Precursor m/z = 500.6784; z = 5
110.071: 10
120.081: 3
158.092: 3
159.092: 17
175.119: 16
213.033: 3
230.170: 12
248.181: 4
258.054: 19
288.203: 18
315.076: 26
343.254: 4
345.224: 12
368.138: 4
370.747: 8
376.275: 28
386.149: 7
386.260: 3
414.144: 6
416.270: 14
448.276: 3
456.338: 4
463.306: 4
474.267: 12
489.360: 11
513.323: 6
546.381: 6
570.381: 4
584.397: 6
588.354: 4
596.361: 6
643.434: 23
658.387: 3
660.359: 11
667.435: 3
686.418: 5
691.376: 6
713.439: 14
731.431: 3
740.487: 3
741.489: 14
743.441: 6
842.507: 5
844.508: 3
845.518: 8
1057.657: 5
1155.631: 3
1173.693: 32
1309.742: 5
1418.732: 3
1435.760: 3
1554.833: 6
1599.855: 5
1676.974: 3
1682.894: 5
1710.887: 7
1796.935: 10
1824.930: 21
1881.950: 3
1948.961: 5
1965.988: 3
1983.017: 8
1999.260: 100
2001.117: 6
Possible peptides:
1. (tmt)-DVGRPQPGRENFQNWLK(tmt): 85%
2. (tmt)-EEK(tmt)SNGREQDLPLAEAVR: 5%
Mods: a TMT 6/10/11-plex tag on the N-terminus and a TMT 6/10/11-plex tag on K17
Elemental formula: C106[13C]8H177N31[15N]2O30
Mass error: +0.3 ppm
Matched intensity: 22%
Bonds covered: 5 of 16
From protein: Transgelin-2 (TAGLN2, P37802)
Species: Homo sapiens
Neutral mass: 2498.356 Da
Residues whose order the peaks leave open: D1-N11, F12-Q13
Matched peaks under the best match:
376.275 y1
489.360 y2
1435.760 b11
1710.887 b13
1824.930 b14
1599.855 y11-H2O
1418.732 b11-NH3
416.270 a2
1682.894 a13
1796.935 a14
120.081 immonium F
159.092 immonium W
230.170 intact tag

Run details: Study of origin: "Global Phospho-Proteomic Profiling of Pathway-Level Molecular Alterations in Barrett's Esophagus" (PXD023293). The sample was taken from Homo sapiens. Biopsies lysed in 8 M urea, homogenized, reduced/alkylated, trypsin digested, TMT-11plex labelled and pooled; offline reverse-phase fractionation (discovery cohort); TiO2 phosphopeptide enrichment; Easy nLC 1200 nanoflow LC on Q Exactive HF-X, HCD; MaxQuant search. Experimental condition: material: esophageal biopsy; multiplexed: Barrett's esophagus, paired adjacent normal and non-Barrett's control biopsies. The digesting enzyme was trypsin. The mass spectrometer was Q Exactive HF-X. Peaks come from MaxQuant's processed lists, in which most multiply charged fragments are given as 1+.